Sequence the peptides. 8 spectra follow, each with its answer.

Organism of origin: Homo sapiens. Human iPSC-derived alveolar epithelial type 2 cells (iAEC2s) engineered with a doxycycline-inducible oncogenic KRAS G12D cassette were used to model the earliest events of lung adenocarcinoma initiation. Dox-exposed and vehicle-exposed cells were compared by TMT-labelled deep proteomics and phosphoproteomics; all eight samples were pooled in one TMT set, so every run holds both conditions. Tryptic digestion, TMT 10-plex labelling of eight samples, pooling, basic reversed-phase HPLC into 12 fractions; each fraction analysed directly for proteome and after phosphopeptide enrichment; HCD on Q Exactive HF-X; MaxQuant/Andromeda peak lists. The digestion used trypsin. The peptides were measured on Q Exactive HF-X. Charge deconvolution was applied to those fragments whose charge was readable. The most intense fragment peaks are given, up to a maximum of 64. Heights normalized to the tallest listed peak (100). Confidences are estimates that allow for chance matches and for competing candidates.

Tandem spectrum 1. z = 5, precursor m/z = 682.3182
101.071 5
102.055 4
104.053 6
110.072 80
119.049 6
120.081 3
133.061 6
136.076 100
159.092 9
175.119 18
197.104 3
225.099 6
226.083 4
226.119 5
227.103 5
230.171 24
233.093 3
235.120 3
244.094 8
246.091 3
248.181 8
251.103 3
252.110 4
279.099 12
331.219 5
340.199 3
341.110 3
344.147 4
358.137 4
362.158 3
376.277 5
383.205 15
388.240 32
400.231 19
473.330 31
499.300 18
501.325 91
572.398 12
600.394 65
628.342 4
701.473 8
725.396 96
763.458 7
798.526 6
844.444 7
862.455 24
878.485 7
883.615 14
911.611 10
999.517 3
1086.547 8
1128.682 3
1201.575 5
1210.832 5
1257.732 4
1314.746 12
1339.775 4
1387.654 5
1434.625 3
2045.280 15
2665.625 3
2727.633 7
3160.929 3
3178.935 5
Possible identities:
#1 (+229.16)-TGLVYDQNMMNHC(+57.02)NLWDSHHPEVPQR	99%
PTMs: a TMT 6/10/11-plex tag on the N-terminus and carbamidomethylation on C13; Formula: C143[13C]4H220N43[15N]O44S3; Bonds covered: 16 of 25
Assigned peaks:
101.071 5 Q immonium
102.055 4 E immonium
104.053 6 M immonium
110.072 80 H immonium
119.049 6 unknown
120.081 3 unknown
133.061 6 unknown
136.076 100 Y immonium
159.092 9 W immonium
175.119 18 y(1)
197.104 3 internal-SH-CO
225.099 6 internal-SH
226.083 4 unknown
226.119 5 internal-PQ
227.103 5 internal-PE
230.171 24 cleaved tag
233.093 3 unknown
235.120 3 internal-HP
244.094 8 internal-DQ
246.091 3 internal-NM
248.181 8 unknown
251.103 3 internal-YD-CO
252.110 4 internal-NH
279.099 12 internal-YD
331.219 5 b(1)
340.199 3 unknown
341.110 3 unknown
344.147 4 internal-SHH-H2O
358.137 4 internal-DQN
362.158 3 internal-SHH
376.277 5 unknown
383.205 15 y(3)-NH3
388.240 32 b(2)
400.231 19 y(3)
473.330 31 a(3)
499.300 18 y(4)
501.325 91 b(3)
572.398 12 a(4)
600.394 65 b(4)
628.342 4 y(5)
701.473 8 unknown
725.396 96 y(6)
763.458 7 b(5)
798.526 6 unknown
844.444 7 y(7)-H2O
862.455 24 y(7)
878.485 7 b(6)
883.615 14 unknown
911.611 10 unknown
999.517 3 y(8)
1086.547 8 y(9)
1128.682 3 unknown
1201.575 5 y(10)
1210.832 5 unknown
1257.732 4 unknown
1314.746 12 unknown
1339.775 4 unknown
1387.654 5 y(11)
1434.625 3 unknown
2045.280 15 unknown
2665.625 3 unknown
2727.633 7 unknown
3160.929 3 unknown
3178.935 5 unknown

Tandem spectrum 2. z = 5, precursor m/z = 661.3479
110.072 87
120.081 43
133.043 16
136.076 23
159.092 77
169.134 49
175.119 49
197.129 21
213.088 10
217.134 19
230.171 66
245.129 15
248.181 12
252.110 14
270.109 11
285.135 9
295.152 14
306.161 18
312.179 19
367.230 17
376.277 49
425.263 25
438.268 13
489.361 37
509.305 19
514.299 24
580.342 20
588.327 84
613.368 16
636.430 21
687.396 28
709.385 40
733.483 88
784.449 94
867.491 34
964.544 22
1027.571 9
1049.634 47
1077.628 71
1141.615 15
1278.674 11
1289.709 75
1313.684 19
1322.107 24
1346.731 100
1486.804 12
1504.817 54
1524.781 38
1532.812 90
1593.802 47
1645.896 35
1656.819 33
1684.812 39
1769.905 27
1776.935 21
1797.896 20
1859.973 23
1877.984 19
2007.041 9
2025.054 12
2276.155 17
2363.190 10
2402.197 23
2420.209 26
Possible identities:
#1 (+229.16)-GRPPTEPLPDGWIMTFHNSGVPVYLHR	99%
PTMs: a TMT 6/10/11-plex tag on the N-terminus; Formula: C149[13C]4H229N40[15N]O39S; Bonds covered: 20 of 26
Assigned peaks:
110.072 87 H immonium
120.081 43 F immonium
133.043 16 unknown
136.076 23 Y immonium
159.092 77 W immonium
169.134 49 internal-VP-CO
175.119 49 y(1)
197.129 21 internal-VP
213.088 10 internal-PD
217.134 19 unknown
230.171 66 cleaved tag
245.129 15 unknown
248.181 12 unknown
252.110 14 internal-HN
270.109 11 internal-PDG
285.135 9 internal-FH
295.152 14 y(2)-NH3
306.161 18 unknown
312.179 19 y(2)
367.230 17 unknown
376.277 49 unknown
425.263 25 y(3)
438.268 13 unknown
489.361 37 unknown
509.305 19 unknown
514.299 24 unknown
580.342 20 unknown
588.327 84 y(4)
613.368 16 unknown
636.430 21 unknown
687.396 28 y(5)
709.385 40 unknown
733.483 88 unknown
784.449 94 y(6)
867.491 34 b(6)
964.544 22 b(7)
1027.571 9 y(9)
1049.634 47 a(8)
1077.628 71 b(8)
1141.615 15 y(10)
1278.674 11 y(11)
1289.709 75 b(10)
1313.684 19 unknown
1322.107 24 unknown
1346.731 100 b(11)
1486.804 12 unknown
1504.817 54 a(12)
1524.781 38 unknown
1532.812 90 b(12)
1593.802 47 unknown
1645.896 35 b(13)
1656.819 33 unknown
1684.812 39 unknown
1769.905 27 unknown
1776.935 21 b(14)
1797.896 20 unknown
1859.973 23 b(15)-H2O
1877.984 19 b(15)
2007.041 9 b(16)-H2O
2025.054 12 b(16)
2276.155 17 b(18)
2363.190 10 b(19)
2402.197 23 b(20)-H2O
2420.209 26 b(20)

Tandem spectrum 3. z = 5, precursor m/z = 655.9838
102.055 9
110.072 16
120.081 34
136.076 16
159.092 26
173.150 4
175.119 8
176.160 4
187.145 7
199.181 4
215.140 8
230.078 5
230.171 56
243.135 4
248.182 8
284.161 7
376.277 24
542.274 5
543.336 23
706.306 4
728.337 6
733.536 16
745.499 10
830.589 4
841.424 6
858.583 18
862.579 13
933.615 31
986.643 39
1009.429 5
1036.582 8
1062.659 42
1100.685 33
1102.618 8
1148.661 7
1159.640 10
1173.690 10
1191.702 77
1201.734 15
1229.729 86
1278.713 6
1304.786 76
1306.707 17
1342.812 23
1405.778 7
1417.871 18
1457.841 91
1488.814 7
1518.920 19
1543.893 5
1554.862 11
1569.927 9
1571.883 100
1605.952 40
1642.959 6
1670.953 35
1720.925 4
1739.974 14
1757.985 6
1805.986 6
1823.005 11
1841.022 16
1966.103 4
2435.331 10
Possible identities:
#1 (+229.16)-ASK(+229.16)LQNELDNVSTLLEEAEK(+229.16)K(+229.16)	99%
PTMs: a TMT 6/10/11-plex tag on the N-terminus, a TMT 6/10/11-plex tag on K3, a TMT 6/10/11-plex tag on K20 and a TMT 6/10/11-plex tag on K21; Formula: C132[13C]16H251N31[15N]4O46; Bonds covered: 18 of 20
Assigned peaks:
102.055 9 E immonium
110.072 16 unknown
120.081 34 unknown
136.076 16 unknown
159.092 26 unknown
173.150 4 unknown
175.119 8 unknown
176.160 4 unknown
187.145 7 internal-TL-CO
199.181 4 unknown
215.140 8 internal-TL
230.078 5 internal-DN
230.171 56 cleaved tag
243.135 4 internal-EL
248.182 8 unknown
284.161 7 unknown
376.277 24 y(1)
542.274 5 unknown
543.336 23 unknown
706.306 4 unknown
728.337 6 unknown
733.536 16 y(2)
745.499 10 b(3)
830.589 4 a(4)
841.424 6 unknown
858.583 18 b(4)
862.579 13 y(3)
933.615 31 y(4)
986.643 39 b(5)
1009.429 5 unknown
1036.582 8 unknown
1062.659 42 y(5)
1100.685 33 b(6)
1102.618 8 unknown
1148.661 7 unknown
1159.640 10 unknown
1173.690 10 y(6)-H2O
1191.702 77 y(6)
1201.734 15 a(7)
1229.729 86 b(7)
1278.713 6 unknown
1304.786 76 y(7)
1306.707 17 unknown
1342.812 23 b(8)
1405.778 7 unknown
1417.871 18 y(8)
1457.841 91 b(9)
1488.814 7 unknown
1518.920 19 y(9)
1543.893 5 a(10)
1554.862 11 b(10)-NH3
1569.927 9 unknown
1571.883 100 b(10)
1605.952 40 y(10)
1642.959 6 a(11)
1670.953 35 b(11)
1720.925 4 unknown
1739.974 14 b(12)-H2O
1757.985 6 b(12)
1805.986 6 unknown
1823.005 11 unknown
1841.022 16 b(13)-H2O
1966.103 4 unknown
2435.331 10 unknown

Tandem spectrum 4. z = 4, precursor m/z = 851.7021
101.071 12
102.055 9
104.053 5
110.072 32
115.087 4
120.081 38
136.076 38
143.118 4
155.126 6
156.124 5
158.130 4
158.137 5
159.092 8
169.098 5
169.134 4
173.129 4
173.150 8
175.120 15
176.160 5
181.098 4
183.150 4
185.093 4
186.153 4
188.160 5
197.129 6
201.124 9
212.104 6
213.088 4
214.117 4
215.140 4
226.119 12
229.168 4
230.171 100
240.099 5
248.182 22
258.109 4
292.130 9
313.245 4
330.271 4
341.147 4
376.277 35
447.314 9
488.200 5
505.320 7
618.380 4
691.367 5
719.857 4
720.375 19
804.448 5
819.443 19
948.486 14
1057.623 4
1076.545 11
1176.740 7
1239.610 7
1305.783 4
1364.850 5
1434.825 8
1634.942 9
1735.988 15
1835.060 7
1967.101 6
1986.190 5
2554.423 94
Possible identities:
#1 (+229.16)-TSTSNVEQYQAMVTSLEESLNK(+229.16)EK(+229.16)	99%
PTMs: a TMT 6/10/11-plex tag on the N-terminus, a TMT 6/10/11-plex tag on K22 and a TMT 6/10/11-plex tag on K24; Formula: C137[13C]12H246N33[15N]3O51S; Bonds covered: 13 of 23
Assigned peaks:
101.071 12 Q immonium
102.055 9 E immonium
104.053 5 M immonium
110.072 32 unknown
115.087 4 unknown
120.081 38 unknown
136.076 38 Y immonium
143.118 4 unknown
155.126 6 unknown
156.124 5 unknown
158.130 4 unknown
158.137 5 unknown
159.092 8 unknown
169.098 5 unknown
169.134 4 unknown
173.129 4 unknown
173.150 8 unknown
175.120 15 unknown
176.160 5 unknown
181.098 4 unknown
183.150 4 unknown
185.093 4 unknown
186.153 4 unknown
188.160 5 unknown
197.129 6 unknown
201.124 9 unknown
212.104 6 unknown
213.088 4 unknown
214.117 4 unknown
215.140 4 unknown
226.119 12 unknown
229.168 4 unknown
230.171 100 cleaved tag
240.099 5 unknown
248.182 22 unknown
258.109 4 unknown
292.130 9 unknown
313.245 4 unknown
330.271 4 unknown
341.147 4 unknown
376.277 35 y(1)
447.314 9 unknown
488.200 5 unknown
505.320 7 y(2)
618.380 4 unknown
691.367 5 unknown
719.857 4 unknown
720.375 19 b(5)
804.448 5 unknown
819.443 19 b(6)
948.486 14 b(7)
1057.623 4 unknown
1076.545 11 b(8)
1176.740 7 y(6)
1239.610 7 b(9)
1305.783 4 y(7)
1364.850 5 unknown
1434.825 8 y(8)
1634.942 9 y(10)
1735.988 15 y(11)
1835.060 7 y(12)
1967.101 6 unknown
1986.190 5 unknown
2554.423 94 unknown

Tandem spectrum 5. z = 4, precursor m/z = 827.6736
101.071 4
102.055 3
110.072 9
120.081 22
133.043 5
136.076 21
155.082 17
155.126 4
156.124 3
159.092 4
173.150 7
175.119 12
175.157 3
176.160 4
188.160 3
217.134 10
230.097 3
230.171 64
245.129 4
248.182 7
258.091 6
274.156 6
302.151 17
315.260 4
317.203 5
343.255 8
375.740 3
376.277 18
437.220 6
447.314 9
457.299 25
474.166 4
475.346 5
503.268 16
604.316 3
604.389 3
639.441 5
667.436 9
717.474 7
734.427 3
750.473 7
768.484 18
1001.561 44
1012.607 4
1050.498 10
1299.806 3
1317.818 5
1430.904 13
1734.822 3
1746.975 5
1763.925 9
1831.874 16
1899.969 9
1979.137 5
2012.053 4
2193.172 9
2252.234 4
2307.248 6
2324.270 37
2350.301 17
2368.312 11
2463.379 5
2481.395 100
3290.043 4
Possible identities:
#1 (+229.16)-INPLTPFPGFYPC(+57.02)SEIEDPAEK(+229.16)GDR	90%
PTMs: a TMT 6/10/11-plex tag on the N-terminus, carbamidomethylation on C13 and a TMT 6/10/11-plex tag on K22; Formula: C144[13C]8H229N33[15N]2O45S; Bonds covered: 9 of 24
Assigned peaks:
101.071 4 unknown
102.055 3 E immonium
110.072 9 unknown
120.081 22 F immonium
133.043 5 C(cam) immonium
136.076 21 Y immonium
155.082 17 unknown
155.126 4 unknown
156.124 3 unknown
159.092 4 unknown
173.150 7 unknown
175.119 12 y(1)
175.157 3 unknown
176.160 4 unknown
188.160 3 unknown
217.134 10 unknown
230.097 3 unknown
230.171 64 cleaved tag
245.129 4 unknown
248.182 7 unknown
258.091 6 unknown
274.156 6 unknown
302.151 17 internal-FPG
315.260 4 a(1)
317.203 5 unknown
343.255 8 b(1)
375.740 3 unknown
376.277 18 unknown
437.220 6 unknown
447.314 9 unknown
457.299 25 b(2)
474.166 4 internal-PC(+57.02)SE
475.346 5 unknown
503.268 16 unknown
604.316 3 unknown
604.389 3 unknown
639.441 5 a(4)
667.436 9 b(4)
717.474 7 unknown
734.427 3 unknown
750.473 7 b(5)-H2O
768.484 18 b(5)
1001.561 44 y(7)
1012.607 4 b(7)
1050.498 10 unknown
1299.806 3 unknown
1317.818 5 unknown
1430.904 13 unknown
1734.822 3 y(13)
1746.975 5 unknown
1763.925 9 unknown
1831.874 16 y(14)
1899.969 9 unknown
1979.137 5 unknown
2012.053 4 unknown
2193.172 9 unknown
2252.234 4 unknown
2307.248 6 unknown
2324.270 37 unknown
2350.301 17 unknown
2368.312 11 unknown
2463.379 5 unknown
2481.395 100 unknown
3290.043 4 unknown

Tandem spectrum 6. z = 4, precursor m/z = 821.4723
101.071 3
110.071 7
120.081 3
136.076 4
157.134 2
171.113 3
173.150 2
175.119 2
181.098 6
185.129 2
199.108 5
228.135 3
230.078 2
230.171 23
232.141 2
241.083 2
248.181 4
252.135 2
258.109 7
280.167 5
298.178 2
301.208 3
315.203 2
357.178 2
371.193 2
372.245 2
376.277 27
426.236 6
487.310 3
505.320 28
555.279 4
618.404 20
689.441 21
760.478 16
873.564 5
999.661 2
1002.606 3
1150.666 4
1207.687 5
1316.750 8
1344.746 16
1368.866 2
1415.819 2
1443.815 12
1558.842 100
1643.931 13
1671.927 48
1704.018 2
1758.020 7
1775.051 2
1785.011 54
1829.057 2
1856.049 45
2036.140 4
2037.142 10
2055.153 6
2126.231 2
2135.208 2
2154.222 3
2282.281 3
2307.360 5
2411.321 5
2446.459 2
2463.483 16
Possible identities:
#1 (+229.16)-AAGGGSYK(+229.16)GHVDILAPTVQELAALEK(+229.16)	99%
PTMs: a TMT 6/10/11-plex tag on the N-terminus, a TMT 6/10/11-plex tag on K8 and a TMT 6/10/11-plex tag on K26; Formula: C139[13C]12H247N34[15N]3O43; Bonds covered: 17 of 25
Assigned peaks:
101.071 3 Q immonium
110.071 7 H immonium
120.081 3 unknown
136.076 4 Y immonium
157.134 2 internal-LA-CO
171.113 3 internal-PT-CO
173.150 2 unknown
175.119 2 unknown
181.098 6 internal-PT-H2O
185.129 2 internal-LA
199.108 5 internal-PT
228.135 3 internal-VQ
230.078 2 unknown
230.171 23 cleaved tag
232.141 2 unknown
241.083 2 unknown
248.181 4 unknown
252.135 2 unknown
258.109 7 internal-QE
280.167 5 internal-PTV-H2O
298.178 2 internal-PTV
301.208 3 b(1)
315.203 2 unknown
357.178 2 internal-VQE
371.193 2 internal-QEL
372.245 2 b(2)
376.277 27 y(1)
426.236 6 internal-PTVQ
487.310 3 y(2)-H2O
505.320 28 y(2)
555.279 4 internal-PTVQE
618.404 20 y(3)
689.441 21 y(4)
760.478 16 y(5)
873.564 5 y(6)
999.661 2 unknown
1002.606 3 y(7)
1150.666 4 b(8)
1207.687 5 b(9)
1316.750 8 a(10)
1344.746 16 b(10)
1368.866 2 unknown
1415.819 2 a(11)
1443.815 12 b(11)
1558.842 100 b(12)
1643.931 13 a(13)
1671.927 48 b(13)
1704.018 2 unknown
1758.020 7 unknown
1775.051 2 unknown
1785.011 54 b(14)
1829.057 2 unknown
1856.049 45 b(15)
2036.140 4 b(17)-H2O
2037.142 10 unknown
2055.153 6 unknown
2126.231 2 unknown
2135.208 2 b(18)-H2O
2154.222 3 unknown
2282.281 3 unknown
2307.360 5 unknown
2411.321 5 unknown
2446.459 2 unknown
2463.483 16 unknown

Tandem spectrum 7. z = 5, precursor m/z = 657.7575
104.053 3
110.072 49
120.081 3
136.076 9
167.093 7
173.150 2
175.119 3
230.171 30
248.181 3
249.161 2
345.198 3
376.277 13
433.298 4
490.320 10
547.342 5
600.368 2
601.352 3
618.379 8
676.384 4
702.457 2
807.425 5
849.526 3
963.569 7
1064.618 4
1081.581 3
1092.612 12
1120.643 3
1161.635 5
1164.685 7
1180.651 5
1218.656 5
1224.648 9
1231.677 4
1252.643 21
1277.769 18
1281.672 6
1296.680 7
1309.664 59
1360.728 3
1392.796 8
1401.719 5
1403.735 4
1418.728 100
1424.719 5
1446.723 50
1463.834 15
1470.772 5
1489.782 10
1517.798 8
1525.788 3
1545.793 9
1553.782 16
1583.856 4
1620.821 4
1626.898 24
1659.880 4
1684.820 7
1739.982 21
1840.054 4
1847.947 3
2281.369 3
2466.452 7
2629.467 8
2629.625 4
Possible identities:
#1 (+229.16)-DK(+229.16)FNEC(+57.02)GHVLYADIK(+229.16)MENGK(+229.16)	99%
PTMs: a TMT 6/10/11-plex tag on the N-terminus, a TMT 6/10/11-plex tag on K2, carbamidomethylation on C6, a TMT 6/10/11-plex tag on K15 and a TMT 6/10/11-plex tag on K20; Formula: C134[13C]16H238N32[15N]4O41S2; Bonds covered: 19 of 19
Assigned peaks:
104.053 3 M immonium
110.072 49 H immonium
120.081 3 F immonium
136.076 9 Y immonium
167.093 7 unknown
173.150 2 unknown
175.119 3 unknown
230.171 30 cleaved tag
248.181 3 unknown
249.161 2 unknown
345.198 3 b(1)
376.277 13 y(1)
433.298 4 y(2)
490.320 10 unknown
547.342 5 y(3)
600.368 2 unknown
601.352 3 unknown
618.379 8 unknown
676.384 4 y(4)
702.457 2 b(2)
807.425 5 y(5)
849.526 3 b(3)
963.569 7 b(4)
1064.618 4 a(5)
1081.581 3 unknown
1092.612 12 b(5)
1120.643 3 unknown
1161.635 5 unknown
1164.685 7 y(6)
1180.651 5 unknown
1218.656 5 unknown
1224.648 9 a(6)
1231.677 4 unknown
1252.643 21 b(6)
1277.769 18 y(7)
1281.672 6 a(7)
1296.680 7 b(16)-NH3++
1309.664 59 b(7)
1360.728 3 unknown
1392.796 8 y(8)
1401.719 5 unknown
1403.735 4 unknown
1418.728 100 a(8)
1424.719 5 unknown
1446.723 50 b(8)
1463.834 15 y(9)
1470.772 5 unknown
1489.782 10 unknown
1517.798 8 a(9)
1525.788 3 unknown
1545.793 9 b(9)
1553.782 16 unknown
1583.856 4 unknown
1620.821 4 unknown
1626.898 24 y(10)
1659.880 4 unknown
1684.820 7 unknown
1739.982 21 y(11)
1840.054 4 unknown
1847.947 3 unknown
2281.369 3 unknown
2466.452 7 unknown
2629.467 8 unknown
2629.625 4 unknown

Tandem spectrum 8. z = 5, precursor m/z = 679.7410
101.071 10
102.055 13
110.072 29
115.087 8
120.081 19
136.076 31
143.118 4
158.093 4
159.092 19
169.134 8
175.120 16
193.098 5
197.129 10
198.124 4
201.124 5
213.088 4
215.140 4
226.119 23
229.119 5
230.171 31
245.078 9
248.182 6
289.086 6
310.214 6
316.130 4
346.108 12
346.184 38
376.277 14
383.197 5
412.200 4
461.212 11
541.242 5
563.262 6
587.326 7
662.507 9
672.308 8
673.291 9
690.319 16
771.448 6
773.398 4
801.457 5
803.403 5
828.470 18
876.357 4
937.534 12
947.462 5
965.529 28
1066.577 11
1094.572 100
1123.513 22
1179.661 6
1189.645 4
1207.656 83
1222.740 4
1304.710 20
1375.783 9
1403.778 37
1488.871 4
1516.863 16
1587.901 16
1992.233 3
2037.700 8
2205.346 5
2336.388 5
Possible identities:
#1 (+229.16)-ELDALGHELPVLAPQWEGYDELQTDGNR	99%
PTMs: a TMT 6/10/11-plex tag on the N-terminus; Formula: C147[13C]4H229N38[15N]O50; Bonds covered: 15 of 27
Assigned peaks:
101.071 10 Q immonium
102.055 13 E immonium
110.072 29 H immonium
115.087 8 unknown
120.081 19 unknown
136.076 31 Y immonium
143.118 4 unknown
158.093 4 y(1)-NH3
159.092 19 W immonium
169.134 8 internal-PV-CO
175.120 16 y(1)
193.098 5 unknown
197.129 10 internal-PV
198.124 4 internal-PQ-CO
201.124 5 internal-LD-CO
213.088 4 unknown
215.140 4 unknown
226.119 23 internal-PQ
229.119 5 internal-LD
230.171 31 cleaved tag
245.078 9 internal-DE
248.182 6 unknown
289.086 6 unknown
310.214 6 internal-LPV
316.130 4 internal-WE
346.108 12 unknown
346.184 38 y(3)
376.277 14 unknown
383.197 5 unknown
412.200 4 internal-PQW
461.212 11 y(4)
541.242 5 internal-PQWE
563.262 6 unknown
587.326 7 b(3)
662.507 9 unknown
672.308 8 y(6)-H2O
673.291 9 y(6)-NH3
690.319 16 y(6)
771.448 6 b(5)
773.398 4 unknown
801.457 5 unknown
803.403 5 y(7)
828.470 18 b(6)
876.357 4 unknown
937.534 12 a(7)
947.462 5 unknown
965.529 28 b(7)
1066.577 11 a(8)
1094.572 100 b(8)
1123.513 22 unknown
1179.661 6 a(9)
1189.645 4 b(9)-H2O
1207.656 83 b(9)
1222.740 4 unknown
1304.710 20 b(10)
1375.783 9 a(11)
1403.778 37 b(11)
1488.871 4 a(12)
1516.863 16 b(12)
1587.901 16 b(13)
1992.233 3 unknown
2037.700 8 unknown
2205.346 5 unknown
2336.388 5 unknown